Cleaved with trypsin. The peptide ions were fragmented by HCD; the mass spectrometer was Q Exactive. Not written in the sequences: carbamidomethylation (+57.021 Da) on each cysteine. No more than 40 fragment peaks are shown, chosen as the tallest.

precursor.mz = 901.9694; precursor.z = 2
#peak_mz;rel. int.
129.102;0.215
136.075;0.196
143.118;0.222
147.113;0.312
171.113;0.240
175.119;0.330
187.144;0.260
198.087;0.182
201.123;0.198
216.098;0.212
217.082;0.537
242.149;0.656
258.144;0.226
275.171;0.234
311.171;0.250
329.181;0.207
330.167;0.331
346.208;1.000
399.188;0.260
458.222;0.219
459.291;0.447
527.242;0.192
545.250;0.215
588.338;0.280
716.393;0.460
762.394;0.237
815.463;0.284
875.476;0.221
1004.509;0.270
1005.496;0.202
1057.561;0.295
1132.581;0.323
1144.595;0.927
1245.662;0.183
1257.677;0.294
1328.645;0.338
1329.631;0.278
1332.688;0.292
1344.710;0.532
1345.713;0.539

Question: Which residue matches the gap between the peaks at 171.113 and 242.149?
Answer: A gap of 71.036 fits alanine (A), residue mass 71.037.

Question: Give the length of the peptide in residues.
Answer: 16 amino acid residues.

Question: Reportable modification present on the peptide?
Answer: None.

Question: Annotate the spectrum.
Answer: 175.119 is y1 | 762.394 is y6 | 875.476 is y7 | 1004.509 is y8 | 1132.581 is y9 | 1245.662 is y10 | 1332.688 is y11 | 171.113 is b2 | 242.149 is b3 | 143.118 is a2 | 311.171 is internal-QSL-H2O | 329.181 is internal-QSL | 458.222 is internal-SLQE

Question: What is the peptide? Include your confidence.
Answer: AVATQSLQELCINSIR
Posterior probability: 90%